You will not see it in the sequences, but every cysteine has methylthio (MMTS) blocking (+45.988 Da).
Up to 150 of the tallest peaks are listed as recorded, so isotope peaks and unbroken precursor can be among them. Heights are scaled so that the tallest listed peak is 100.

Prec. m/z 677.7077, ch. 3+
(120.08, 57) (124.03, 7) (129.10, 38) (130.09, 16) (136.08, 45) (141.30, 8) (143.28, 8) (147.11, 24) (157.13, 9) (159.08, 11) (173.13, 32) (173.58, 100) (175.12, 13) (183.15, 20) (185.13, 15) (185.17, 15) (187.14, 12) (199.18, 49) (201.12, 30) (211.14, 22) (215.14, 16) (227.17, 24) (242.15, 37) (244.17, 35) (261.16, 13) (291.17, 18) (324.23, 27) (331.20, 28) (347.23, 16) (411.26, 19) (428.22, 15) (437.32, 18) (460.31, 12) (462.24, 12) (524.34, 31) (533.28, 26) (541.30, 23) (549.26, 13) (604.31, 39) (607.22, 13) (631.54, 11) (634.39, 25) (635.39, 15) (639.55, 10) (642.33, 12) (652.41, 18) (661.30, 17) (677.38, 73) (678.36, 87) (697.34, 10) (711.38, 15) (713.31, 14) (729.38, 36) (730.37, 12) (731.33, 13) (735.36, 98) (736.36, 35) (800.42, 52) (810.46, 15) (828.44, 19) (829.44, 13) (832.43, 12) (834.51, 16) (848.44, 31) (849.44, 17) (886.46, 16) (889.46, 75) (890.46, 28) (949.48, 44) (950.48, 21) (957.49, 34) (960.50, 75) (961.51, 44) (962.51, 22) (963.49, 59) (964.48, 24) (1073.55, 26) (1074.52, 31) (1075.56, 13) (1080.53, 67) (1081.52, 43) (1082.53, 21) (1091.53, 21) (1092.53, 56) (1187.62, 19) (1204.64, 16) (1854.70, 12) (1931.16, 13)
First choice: ISPIILNTVMTIMAAMSPK
Match confidence: 0.99
Other possibilities: none
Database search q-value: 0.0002
Source protein: Intermembrane lipid transfer protein VPS13C (Vps13c, Q8BX70)
Position in protein: 2199-2217
Residues whose order the peaks leave open: I1-S2, P3-I4, L6-V9
Interpreted peaks:
129.10: y1-H2O
130.09: y1-NH3
147.11: y1
173.13: a2
201.12: b2
244.17: y2
324.23: internal-PII
331.20: y3
411.26: b4
437.32: internal-PIIL
462.24: y4
524.34: b5
533.28: y5
604.31: y6
652.41: internal-PIILNT
735.36: y7
736.36: y7 M+1
834.51: b8-H2O
848.44: y8
849.44: y8 M+1
949.48: y9
950.48: y9 M+1
1080.53: y10
Further peaks fit a co-eluting peptide: LISLTDENALAGNEELTVK, 3+, precursor 677.36. Ions: b2 227.17, y3 347.23, y4 460.31, y8 889.46, b9 957.49, y9 960.50

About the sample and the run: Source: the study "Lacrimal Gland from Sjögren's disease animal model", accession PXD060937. The sample was prepared from Mus musculus. The sample was digested using trypsin. These are HCD spectra acquired on Orbitrap Fusion ETD.